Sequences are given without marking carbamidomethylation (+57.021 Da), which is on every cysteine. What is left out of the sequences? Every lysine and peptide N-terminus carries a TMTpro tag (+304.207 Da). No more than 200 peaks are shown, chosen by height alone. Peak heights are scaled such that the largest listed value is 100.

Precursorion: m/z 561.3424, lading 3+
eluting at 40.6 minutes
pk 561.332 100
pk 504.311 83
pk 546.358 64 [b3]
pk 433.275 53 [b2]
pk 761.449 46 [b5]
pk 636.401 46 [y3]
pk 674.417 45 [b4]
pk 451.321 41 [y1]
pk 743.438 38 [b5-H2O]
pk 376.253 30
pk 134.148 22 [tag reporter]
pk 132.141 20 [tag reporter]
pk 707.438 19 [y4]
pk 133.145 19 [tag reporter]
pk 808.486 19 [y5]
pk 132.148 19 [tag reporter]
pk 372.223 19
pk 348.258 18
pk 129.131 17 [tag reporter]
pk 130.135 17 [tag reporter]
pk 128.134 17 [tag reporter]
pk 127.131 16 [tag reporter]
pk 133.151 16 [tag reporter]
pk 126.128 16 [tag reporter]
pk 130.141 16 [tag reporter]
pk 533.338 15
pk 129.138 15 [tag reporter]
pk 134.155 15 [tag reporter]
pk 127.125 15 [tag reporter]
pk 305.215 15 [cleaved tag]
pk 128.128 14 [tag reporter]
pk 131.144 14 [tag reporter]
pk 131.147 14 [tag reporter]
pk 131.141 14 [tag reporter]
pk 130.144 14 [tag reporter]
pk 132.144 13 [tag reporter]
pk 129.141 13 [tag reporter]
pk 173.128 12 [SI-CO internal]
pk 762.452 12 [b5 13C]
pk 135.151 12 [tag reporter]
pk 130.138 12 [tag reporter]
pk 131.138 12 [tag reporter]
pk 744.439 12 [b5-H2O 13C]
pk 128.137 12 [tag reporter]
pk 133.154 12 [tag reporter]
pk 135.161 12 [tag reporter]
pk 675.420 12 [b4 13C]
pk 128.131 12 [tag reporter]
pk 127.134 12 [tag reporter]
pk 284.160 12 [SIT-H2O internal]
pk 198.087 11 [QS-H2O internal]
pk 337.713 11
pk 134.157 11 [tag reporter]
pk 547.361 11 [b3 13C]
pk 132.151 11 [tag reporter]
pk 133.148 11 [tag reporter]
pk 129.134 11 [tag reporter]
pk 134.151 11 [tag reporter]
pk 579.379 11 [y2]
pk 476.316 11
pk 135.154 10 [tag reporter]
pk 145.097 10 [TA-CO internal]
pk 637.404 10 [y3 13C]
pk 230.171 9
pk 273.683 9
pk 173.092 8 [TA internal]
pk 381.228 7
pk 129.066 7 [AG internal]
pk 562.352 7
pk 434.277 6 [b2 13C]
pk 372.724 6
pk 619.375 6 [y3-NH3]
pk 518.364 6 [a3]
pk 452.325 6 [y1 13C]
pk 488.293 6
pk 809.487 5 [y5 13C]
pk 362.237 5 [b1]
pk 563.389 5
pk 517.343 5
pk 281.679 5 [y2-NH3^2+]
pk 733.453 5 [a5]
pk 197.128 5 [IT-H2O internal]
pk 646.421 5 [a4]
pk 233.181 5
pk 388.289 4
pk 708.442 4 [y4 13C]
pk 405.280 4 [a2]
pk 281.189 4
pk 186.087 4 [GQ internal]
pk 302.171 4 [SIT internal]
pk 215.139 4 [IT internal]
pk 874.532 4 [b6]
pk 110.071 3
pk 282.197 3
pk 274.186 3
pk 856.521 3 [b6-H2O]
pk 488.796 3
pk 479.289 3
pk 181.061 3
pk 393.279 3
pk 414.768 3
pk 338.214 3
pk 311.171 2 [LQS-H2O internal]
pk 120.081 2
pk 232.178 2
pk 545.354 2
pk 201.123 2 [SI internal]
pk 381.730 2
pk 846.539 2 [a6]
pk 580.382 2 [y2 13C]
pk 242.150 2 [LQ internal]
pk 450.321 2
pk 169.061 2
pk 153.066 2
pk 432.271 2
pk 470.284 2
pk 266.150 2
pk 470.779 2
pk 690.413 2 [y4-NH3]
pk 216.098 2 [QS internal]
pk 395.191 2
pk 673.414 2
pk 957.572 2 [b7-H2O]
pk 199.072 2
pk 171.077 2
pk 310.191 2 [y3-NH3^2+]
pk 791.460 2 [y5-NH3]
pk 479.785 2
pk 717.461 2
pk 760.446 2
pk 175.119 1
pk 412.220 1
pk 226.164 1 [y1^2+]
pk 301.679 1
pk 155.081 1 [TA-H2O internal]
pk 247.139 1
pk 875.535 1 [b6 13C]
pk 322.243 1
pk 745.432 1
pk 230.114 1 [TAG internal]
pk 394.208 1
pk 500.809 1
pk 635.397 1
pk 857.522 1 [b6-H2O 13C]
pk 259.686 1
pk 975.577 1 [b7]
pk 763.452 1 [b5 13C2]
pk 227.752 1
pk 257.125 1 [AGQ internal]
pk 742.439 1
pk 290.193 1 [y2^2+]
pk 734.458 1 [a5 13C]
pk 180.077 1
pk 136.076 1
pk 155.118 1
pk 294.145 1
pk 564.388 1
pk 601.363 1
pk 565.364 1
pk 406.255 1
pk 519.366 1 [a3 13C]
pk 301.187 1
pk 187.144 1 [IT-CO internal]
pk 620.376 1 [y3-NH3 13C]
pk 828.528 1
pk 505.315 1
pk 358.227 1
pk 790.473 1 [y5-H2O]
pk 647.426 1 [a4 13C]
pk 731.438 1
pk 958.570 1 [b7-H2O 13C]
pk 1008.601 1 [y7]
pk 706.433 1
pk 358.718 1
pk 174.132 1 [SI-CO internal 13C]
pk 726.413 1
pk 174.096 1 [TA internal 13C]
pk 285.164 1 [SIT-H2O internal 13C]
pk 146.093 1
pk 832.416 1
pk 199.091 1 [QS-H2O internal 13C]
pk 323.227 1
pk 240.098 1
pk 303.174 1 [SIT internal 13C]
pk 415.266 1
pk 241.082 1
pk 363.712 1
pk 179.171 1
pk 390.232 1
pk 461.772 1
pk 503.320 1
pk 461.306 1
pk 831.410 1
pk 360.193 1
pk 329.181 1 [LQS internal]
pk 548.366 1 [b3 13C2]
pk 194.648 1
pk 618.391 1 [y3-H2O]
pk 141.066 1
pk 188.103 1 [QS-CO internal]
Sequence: GALQSITAGQK (very strong, 99%)
Modified residues: only the fixed ones
Mass error: +2.0 ppm
Backbone bonds with an ion: 10 of 10
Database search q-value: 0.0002
Protein: Lysine-specific demethylase 4A (KDM4A, O75164)
Protein's organism: Homo sapiens
Observed mass: 1681.005 Da

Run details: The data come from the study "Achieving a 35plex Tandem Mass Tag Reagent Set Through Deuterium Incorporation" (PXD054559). Taxon: Homo sapiens. The sample: material: cells. Digestion was done with trypsin. Peptides were fragmented with HCD.